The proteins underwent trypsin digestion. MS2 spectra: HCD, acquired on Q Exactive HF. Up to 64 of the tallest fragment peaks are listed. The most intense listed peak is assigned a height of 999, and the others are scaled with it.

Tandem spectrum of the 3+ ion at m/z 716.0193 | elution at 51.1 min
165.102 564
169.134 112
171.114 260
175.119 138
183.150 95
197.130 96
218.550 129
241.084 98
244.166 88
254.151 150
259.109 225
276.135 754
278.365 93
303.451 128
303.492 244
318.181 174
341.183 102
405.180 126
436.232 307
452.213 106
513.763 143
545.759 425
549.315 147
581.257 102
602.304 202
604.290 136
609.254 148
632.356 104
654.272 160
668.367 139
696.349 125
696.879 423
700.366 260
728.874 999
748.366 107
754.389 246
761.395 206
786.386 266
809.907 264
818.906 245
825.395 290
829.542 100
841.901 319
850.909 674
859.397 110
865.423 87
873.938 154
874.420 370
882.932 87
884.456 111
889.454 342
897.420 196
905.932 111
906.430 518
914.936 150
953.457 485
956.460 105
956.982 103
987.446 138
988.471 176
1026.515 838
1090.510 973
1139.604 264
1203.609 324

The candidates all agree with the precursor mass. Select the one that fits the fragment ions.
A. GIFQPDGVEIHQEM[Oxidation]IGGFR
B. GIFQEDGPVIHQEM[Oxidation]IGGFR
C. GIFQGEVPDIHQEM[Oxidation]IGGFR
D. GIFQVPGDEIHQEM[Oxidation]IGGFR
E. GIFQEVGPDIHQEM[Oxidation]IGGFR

Answer: B
Totals of matched b and y ions: 15 for A, 18 for B, 15 for C, 15 for D and 16 for E.

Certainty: 0.99
Interpreted peaks: 175.119 = y1, 436.232 = y4, 549.315 = y5, 696.349 = y6, 825.395 = y7, 953.457 = y8, 1090.510 = y9, 545.759 = y9²⁺, 1203.609 = y10, 602.304 = y10²⁺, 700.366 = y12²⁺, 728.874 = y13²⁺, 786.386 = y14²⁺, 850.909 = y15²⁺, 914.936 = y16²⁺, 988.471 = y17²⁺, 171.114 = b2, 318.181 = b3, 632.356 = y6-CH4SO, 761.395 = y7-CH4SO, 889.454 = y8-CH4SO, 1026.515 = y9-CH4SO, 513.763 = y9-CH4SO²⁺, 1139.604 = y10-CH4SO, 668.367 = y12-CH4SO²⁺, 696.879 = y13-CH4SO²⁺, 754.389 = y14-CH4SO²⁺, 818.906 = y15-CH4SO²⁺, 841.901 = y15-H2O²⁺, 905.932 = y16-H2O²⁺, 906.430 = y16-NH3²⁺, 169.134 = internal PV-CO, 197.130 = internal PV, 254.151 = internal GPV, 276.135 = internal FQ, 405.180 = internal FQE